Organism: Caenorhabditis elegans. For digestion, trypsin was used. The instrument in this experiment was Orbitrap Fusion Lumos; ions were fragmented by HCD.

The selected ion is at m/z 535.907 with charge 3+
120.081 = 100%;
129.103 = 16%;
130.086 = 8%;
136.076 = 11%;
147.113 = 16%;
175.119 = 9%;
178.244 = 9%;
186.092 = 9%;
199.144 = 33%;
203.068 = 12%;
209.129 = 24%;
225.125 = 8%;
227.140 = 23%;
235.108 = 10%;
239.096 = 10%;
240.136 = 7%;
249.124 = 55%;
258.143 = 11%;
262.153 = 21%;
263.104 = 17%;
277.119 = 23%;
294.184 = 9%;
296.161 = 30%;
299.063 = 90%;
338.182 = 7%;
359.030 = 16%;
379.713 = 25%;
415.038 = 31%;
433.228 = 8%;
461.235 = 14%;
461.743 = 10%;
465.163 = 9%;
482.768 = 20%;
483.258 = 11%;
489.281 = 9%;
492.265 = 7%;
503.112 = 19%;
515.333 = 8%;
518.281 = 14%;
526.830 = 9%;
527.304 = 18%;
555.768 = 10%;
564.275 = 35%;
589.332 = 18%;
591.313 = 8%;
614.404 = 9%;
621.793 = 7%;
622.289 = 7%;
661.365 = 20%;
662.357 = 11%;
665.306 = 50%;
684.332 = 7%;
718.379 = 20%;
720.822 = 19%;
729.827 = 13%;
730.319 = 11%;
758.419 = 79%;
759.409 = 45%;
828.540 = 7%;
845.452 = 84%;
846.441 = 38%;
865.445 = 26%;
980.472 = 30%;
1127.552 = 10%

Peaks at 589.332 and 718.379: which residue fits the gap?
The peaks are 129.047 apart, matching glutamate (E) with residue mass 129.043.

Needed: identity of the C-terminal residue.
Lysine (K).

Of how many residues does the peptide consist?
Residues: 13.

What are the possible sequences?
FESDFDFEKANEK 0.99

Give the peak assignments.
m/z 120.08: Imm-F
m/z 129.10: y1-H2O
m/z 130.09: y1-NH3
m/z 147.11: y1
m/z 249.12: a2
m/z 258.14: y2-H2O
m/z 277.12: b2
m/z 433.23: y7^2
m/z 461.24: y4
m/z 465.16: internal-SDFD
m/z 555.77: y9-NH3^2
m/z 564.28: y9^2
m/z 589.33: y5
m/z 621.79: y10^2
m/z 665.31: y11^2
m/z 718.38: y6
m/z 720.82: y12-H2O^2
m/z 729.83: y12^2
m/z 730.32: b12^2
m/z 865.45: y7
m/z 980.47: y8
m/z 1127.55: y9

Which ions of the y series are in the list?
y1, y4, y5, y6, y7, y8, y9, y10, y11 and y12.